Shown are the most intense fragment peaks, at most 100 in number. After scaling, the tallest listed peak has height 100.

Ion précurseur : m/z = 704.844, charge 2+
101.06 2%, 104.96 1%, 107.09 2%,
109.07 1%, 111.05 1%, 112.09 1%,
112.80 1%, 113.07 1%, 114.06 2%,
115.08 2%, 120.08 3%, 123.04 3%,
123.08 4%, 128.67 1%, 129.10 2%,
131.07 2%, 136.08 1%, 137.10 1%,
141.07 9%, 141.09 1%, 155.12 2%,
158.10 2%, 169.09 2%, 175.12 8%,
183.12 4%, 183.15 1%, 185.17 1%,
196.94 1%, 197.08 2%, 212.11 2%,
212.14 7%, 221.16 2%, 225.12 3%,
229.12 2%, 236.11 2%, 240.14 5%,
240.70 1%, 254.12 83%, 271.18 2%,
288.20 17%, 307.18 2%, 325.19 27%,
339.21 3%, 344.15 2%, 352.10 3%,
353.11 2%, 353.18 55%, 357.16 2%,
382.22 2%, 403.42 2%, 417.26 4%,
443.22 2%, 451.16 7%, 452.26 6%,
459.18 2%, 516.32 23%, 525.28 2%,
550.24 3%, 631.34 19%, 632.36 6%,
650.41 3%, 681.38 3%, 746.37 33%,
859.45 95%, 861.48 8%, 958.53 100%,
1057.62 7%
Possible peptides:
#1 [+42.0106]-AGT[+79.9663]VVLDDVELR 99%
Modifications: acetylation on the N-terminus and phosphorylation on T3
Theoretical neutral mass: 1407.6647 Da
Intensity explained: 74%
Cleavages seen: 8 of 11
Precursor neutral mass: 1407.673 Da
Residues whose order the peaks leave open: G2-V4, V9-E10
Annotation:
- immonium R-NH3, 112.09
- b1, 114.06
- y1-NH3, 158.10
- y1, 175.12
- int LD, 229.12
- b3-H3PO4, 254.12
- y2-NH3, 271.18
- y2, 288.20
- int LDD, 344.15
- b4-H3PO4, 353.18
- b4, 451.16
- y4, 516.32
- y5, 631.34
- y6, 746.37
- y7, 859.45
- y8, 958.53

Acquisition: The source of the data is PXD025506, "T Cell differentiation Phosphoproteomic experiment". Species sampled: Mus musculus. Experimental condition: strain: D10.G4.1 T cell line; material: CD4+ T cells; time: 10 min; medium: RPMI 1640 with 10% fetal bovine serum and IL-2; extract: Fe-NTA phosphopeptide enrichment of tryptic digest. The proteins had been digested by trypsin. What were the spectra measured on? Q Exactive HF.